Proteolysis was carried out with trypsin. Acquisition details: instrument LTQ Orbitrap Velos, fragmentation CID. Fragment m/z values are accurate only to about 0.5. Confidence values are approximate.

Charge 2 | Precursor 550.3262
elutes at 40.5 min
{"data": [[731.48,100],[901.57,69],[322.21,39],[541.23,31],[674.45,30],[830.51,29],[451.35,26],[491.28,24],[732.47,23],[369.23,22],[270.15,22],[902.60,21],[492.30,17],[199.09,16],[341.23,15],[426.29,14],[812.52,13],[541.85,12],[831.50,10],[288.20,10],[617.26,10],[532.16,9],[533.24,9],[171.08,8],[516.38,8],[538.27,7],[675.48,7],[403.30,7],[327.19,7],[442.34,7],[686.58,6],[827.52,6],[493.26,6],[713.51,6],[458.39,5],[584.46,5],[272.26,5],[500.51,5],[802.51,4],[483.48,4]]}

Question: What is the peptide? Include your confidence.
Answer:
  VVAVGGTIDLR, confident

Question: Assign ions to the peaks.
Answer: 288.20 (y2); 403.30 (y3); 516.38 (y4); 617.26 (y5); 674.45 (y6); 731.48 (y7); 830.51 (y8); 901.57 (y9); 451.35 (y9 2+); 199.09 (b2); 270.15 (b3); 369.23 (b4); 426.29 (b5); 483.48 (b6); 584.46 (b7); 812.52 (b9); 713.51 (y7-H2O); 442.34 (y9-H2O 2+); 171.08 (a2); 341.23 (a4); 541.23 (precursor-H2O 2+); 675.48 (y6 isotope); 732.47 (y7 isotope); 831.50 (y8 isotope); 902.60 (y9 isotope)

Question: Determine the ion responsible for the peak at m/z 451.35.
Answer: Ion y9 2+ is the peak at m/z 451.35: the last 9 residues (AVGGTIDLR), charge 2+.

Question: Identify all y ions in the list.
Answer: y2, y3, y4, y5, y6, y7, y8 and y9.

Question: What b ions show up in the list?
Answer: b2, b3, b4, b5, b6, b7 and b9.

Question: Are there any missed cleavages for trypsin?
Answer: Zero.